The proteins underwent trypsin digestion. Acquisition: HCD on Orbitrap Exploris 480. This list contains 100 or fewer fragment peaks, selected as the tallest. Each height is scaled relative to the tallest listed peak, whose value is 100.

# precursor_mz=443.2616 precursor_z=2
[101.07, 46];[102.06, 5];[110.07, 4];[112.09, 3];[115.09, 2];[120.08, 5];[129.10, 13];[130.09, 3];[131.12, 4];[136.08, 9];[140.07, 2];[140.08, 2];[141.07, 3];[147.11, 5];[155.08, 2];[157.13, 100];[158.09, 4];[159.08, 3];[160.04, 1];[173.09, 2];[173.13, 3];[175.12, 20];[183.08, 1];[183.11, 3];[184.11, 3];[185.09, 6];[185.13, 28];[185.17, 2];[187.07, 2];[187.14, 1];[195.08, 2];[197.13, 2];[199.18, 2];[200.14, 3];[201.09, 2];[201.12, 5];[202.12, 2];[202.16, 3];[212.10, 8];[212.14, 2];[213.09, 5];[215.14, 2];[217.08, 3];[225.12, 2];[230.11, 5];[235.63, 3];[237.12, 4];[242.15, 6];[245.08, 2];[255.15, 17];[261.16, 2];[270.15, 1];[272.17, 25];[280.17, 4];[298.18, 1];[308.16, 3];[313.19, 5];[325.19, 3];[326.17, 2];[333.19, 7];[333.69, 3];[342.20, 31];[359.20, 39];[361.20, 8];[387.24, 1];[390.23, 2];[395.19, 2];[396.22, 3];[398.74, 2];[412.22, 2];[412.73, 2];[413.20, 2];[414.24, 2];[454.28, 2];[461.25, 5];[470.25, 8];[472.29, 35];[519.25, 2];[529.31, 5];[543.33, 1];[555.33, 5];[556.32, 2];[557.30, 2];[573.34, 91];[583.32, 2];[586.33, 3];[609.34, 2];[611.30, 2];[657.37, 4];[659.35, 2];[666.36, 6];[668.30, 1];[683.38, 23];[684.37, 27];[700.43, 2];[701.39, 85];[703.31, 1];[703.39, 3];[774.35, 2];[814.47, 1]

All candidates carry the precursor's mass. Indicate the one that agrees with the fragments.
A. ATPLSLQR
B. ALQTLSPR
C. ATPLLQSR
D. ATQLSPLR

Choice B, ALQTLSPR.

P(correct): 99%
Fragment ions: immonium Q at 101.07; immonium R-NH3 at 112.09; a2 at 157.13; y1-NH3 at 158.09; internal-LS-CO at 173.13; y1 at 175.12; internal-LS-H2O at 183.11; internal-SP at 185.09; b2 at 185.13; internal-TL-CO at 187.14; internal-TL-H2O at 197.13; internal-LS at 201.12; internal-QT-CO at 202.12; internal-QT-H2O at 212.10; internal-TL at 215.14; internal-QT at 230.11; internal-LQ at 242.15; y2-NH3 at 255.15; y2 at 272.17; internal-LSP-H2O at 280.17; internal-LSP at 298.18; b3 at 313.19; y6-H2O 2+ at 342.20; y3 at 359.20; b4-H2O at 396.22; y7-H2O 2+ at 398.74; b4 at 414.24; y4-H2O at 454.28; y4 at 472.29; y5-H2O at 555.33; y5 at 573.34; y6-H2O at 683.38; y6-NH3 at 684.37; y6 at 701.39; y7 at 814.47